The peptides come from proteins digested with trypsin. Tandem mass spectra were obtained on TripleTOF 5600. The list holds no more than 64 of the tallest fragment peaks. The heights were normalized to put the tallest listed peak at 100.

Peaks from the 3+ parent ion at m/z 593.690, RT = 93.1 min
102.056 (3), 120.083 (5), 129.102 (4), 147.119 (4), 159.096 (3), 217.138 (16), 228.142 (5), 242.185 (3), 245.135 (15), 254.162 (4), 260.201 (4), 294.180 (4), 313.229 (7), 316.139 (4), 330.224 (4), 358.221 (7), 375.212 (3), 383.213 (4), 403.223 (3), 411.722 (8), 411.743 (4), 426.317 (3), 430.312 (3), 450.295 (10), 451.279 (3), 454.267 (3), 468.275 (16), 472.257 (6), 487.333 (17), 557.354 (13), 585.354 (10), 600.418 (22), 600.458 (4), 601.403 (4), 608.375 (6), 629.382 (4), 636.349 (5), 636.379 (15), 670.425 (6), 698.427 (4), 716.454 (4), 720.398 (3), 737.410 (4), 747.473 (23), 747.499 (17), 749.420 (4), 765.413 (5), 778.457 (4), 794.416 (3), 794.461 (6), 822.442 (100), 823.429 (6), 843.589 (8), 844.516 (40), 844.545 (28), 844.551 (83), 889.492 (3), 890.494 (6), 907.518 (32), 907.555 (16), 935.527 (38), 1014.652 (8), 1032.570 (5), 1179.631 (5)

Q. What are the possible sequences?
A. RPPVWEGLPFIGGLLK - 99%

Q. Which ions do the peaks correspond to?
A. 102.056 -> imm E, 120.083 -> imm F, 159.096 -> imm W, 217.138 -> b4-NH3++, 254.162 -> b2+, 260.201 -> y2+, 383.213 -> b6++, 411.722 -> b7++, 430.312 -> y4+, 450.295 -> b4+, 487.333 -> y5+, 600.418 -> y6+, 608.375 -> a5+, 636.379 -> b5+, 747.473 -> y7+, 765.413 -> b6+, 822.442 -> b7+, 844.545 -> y8+, 935.527 -> b8+, 1014.652 -> y10+, 1032.570 -> b9+, 1179.631 -> b10+